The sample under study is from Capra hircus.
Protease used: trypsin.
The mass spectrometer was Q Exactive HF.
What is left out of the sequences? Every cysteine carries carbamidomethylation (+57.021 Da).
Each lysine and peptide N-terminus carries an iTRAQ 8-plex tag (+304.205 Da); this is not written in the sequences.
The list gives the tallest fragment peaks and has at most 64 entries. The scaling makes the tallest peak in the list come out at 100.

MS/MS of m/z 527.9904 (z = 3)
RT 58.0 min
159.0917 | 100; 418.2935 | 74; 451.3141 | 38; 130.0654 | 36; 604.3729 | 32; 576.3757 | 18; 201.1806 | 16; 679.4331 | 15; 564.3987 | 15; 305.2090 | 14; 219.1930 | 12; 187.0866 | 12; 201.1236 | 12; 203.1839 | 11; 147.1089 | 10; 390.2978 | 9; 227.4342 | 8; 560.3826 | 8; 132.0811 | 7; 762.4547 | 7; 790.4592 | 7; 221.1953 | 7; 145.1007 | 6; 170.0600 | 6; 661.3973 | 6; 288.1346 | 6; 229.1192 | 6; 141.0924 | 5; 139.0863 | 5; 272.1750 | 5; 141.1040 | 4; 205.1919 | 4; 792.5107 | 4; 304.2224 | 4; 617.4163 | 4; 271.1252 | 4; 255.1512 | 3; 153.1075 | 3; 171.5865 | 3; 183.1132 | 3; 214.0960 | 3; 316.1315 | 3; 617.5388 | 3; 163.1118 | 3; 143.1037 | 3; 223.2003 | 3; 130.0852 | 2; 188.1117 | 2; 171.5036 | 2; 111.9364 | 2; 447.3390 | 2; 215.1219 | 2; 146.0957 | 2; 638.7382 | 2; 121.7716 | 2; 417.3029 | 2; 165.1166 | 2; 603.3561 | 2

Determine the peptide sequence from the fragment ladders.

The precursor, m/z 527.9904 with charge state 3+, has neutral mass 1580.949 Da.

The y ions, taken from the C-terminus, build up from water plus a proton (19.018):
y1 451.3141: +432.2963 = K(+304.21)
y2 564.3987: +113.0846 = L/I
y3 679.4331: +115.0344 = D
y4 792.5107: +113.0776 = L/I
From the last y ion to the whole peptide (MH+): 789.45 = an unread stretch

Start at 1.007 (a proton) and follow the b series from the N-terminus:
b1 418.2935: +417.2862 = L/I with the terminal +304.21
b2 604.3729: +186.0794 = W
b3 790.4592: +186.0863 = W

Peptide matched to the spectrum: LWWLDLK, computed mass 1580.954 Da. The ladders do not distinguish L from I.

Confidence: 98%
Peak annotations:
imm. W: 159.0917
internal-LD-CO: 201.1236
internal-LD: 229.1192
tag ion: 305.2090
a1: 390.2978
b1: 418.2935
y1: 451.3141
y2: 564.3987
a2: 576.3757
b2: 604.3729
y3: 679.4331
a3: 762.4547
b3: 790.4592
y4: 792.5107